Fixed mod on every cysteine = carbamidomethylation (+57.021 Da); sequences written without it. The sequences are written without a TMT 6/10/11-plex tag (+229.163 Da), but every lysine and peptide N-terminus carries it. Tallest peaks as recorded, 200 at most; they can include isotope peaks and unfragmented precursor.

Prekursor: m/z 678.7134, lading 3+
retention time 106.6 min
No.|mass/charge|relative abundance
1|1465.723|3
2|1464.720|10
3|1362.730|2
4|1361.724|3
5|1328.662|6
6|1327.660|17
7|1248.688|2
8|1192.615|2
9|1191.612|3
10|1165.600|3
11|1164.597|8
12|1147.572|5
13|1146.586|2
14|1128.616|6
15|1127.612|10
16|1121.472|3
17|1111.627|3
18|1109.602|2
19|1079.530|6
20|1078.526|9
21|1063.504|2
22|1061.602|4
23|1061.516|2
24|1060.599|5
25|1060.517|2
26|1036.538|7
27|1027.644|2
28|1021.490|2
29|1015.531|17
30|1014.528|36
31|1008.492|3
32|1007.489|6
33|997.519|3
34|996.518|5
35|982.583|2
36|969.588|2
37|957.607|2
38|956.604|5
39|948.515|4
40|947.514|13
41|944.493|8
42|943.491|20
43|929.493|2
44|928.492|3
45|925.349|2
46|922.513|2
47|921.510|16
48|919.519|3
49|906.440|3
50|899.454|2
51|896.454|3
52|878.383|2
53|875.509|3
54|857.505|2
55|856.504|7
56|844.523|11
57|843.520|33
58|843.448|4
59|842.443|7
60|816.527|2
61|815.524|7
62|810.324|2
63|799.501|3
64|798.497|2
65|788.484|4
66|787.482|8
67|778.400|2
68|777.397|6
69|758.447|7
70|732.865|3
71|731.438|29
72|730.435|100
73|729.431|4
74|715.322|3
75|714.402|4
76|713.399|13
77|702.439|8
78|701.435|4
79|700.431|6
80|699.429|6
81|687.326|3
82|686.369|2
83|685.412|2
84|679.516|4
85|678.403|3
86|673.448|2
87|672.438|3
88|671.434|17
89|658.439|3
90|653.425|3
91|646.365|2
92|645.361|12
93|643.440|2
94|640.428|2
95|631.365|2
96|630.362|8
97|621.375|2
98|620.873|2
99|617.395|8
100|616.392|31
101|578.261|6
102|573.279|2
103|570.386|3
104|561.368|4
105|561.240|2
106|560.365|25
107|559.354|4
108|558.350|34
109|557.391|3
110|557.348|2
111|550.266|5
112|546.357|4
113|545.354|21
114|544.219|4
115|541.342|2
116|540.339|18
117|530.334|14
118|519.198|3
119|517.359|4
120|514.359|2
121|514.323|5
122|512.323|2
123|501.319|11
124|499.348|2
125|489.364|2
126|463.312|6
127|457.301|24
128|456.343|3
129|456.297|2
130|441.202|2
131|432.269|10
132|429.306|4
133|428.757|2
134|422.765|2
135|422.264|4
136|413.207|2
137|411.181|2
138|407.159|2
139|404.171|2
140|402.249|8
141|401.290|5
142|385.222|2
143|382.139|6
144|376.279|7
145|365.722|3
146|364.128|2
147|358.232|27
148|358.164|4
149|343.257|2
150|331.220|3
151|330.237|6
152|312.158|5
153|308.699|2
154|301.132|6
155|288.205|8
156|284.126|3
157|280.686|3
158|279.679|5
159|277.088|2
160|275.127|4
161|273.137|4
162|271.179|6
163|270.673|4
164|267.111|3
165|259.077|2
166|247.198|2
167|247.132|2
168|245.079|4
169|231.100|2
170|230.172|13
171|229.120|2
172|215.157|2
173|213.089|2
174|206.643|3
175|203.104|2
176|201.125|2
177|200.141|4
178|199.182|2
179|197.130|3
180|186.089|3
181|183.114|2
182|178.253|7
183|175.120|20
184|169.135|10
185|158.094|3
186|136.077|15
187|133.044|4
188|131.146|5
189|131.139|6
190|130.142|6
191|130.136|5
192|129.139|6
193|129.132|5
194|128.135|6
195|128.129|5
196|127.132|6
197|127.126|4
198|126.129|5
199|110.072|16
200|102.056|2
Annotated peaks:
y_1 +R: 175.120
y_2 +I: 288.205
y_3 +N: 402.249
y_4 +V: 501.319
y_5 +E: 630.362
y_6 +M[+15.9949]: 777.397
y_7 +E: 906.440
y_8 +T: 1007.489
y_9 +A: 1078.526
y_10 +I: 1191.612
b_1 +T: 331.220
b_2 +T: 432.269
b_3 +L: 545.354
b_4 +A: 616.392
b_5 +N: 730.435
b_6 +I: 843.520
b_7 +I: 956.604
b_8 +A: 1027.644
y_1-NH3: 158.094
y_2-NH3: 271.179
y_3-NH3: 385.222
y_6-CH4SO: 713.399
y_7-CH4SO: 842.443
y_8-CH4SO: 943.491
y_9-CH4SO: 1014.528
y_9-H2O: 1060.517
y_10-CH4SO: 1127.612
a_3: 517.359
a_5: 702.439
a_6: 815.524
imm. E: 102.056
tag ion: 230.172
tag reporter: 126.129
tag reporter: 127.126
tag reporter: 127.132
tag reporter: 128.129
tag reporter: 128.135
tag reporter: 129.132
tag reporter: 129.139
tag reporter: 130.136
tag reporter: 130.142
tag reporter: 131.139
tag reporter: 131.146
b_3 13C: 546.357
b_4 13C: 617.395
y_5 13C: 631.365
y_6-CH4SO 13C: 714.402
b_5 13C: 731.438
y_6 13C: 778.400
a_6 13C: 816.527
y_7-CH4SO 13C: 843.448
b_6 13C: 844.523
y_8-CH4SO 13C: 944.493
b_7 13C: 957.607
y_8 13C: 1008.492
y_9-CH4SO 13C: 1015.531
y_9-H2O 13C: 1061.516
y_9 13C: 1079.530
y_10-CH4SO 13C: 1128.616
y_10 13C: 1192.615
Peptide: TTLANIIATEM[+15.9949]EVNIR [99%]
Precursor mass error: +7.6 ppm; Explained intensity: 47%; Bond coverage: 15 of 15; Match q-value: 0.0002; Species: Desulfitobacterium hafniense; Order not shown by the fragments: none
Likely also present: QVTLPVDEHHYQDYLDEILR, charge 4, m/z 678.86; its peaks: y_3 401.290, b_2 457.301, y_4 530.334, b_3 558.350, y_5 645.361, b_4 671.434, y_6 758.447, y_7 921.510, b_7 982.583, y_8 1036.538, b_8 1111.627, y_9 1164.597, b_9 1248.688, y_10 1327.660, y_11 1464.720

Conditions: The origin of the sample is Desulfitobacterium hafniense DCB-2. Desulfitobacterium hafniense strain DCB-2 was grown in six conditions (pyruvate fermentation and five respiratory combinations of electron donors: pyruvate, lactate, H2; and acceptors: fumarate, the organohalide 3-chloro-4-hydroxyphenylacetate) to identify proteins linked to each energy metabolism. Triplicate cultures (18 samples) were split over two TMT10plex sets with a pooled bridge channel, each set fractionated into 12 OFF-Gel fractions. Sample conditions: strain: DCB-2; material: cells; extract: OFF-Gel peptide fraction; fraction: 02. Digestion was done with trypsin. For these measurements the instrument was Orbitrap Fusion Lumos and fragmentation was done by HCD.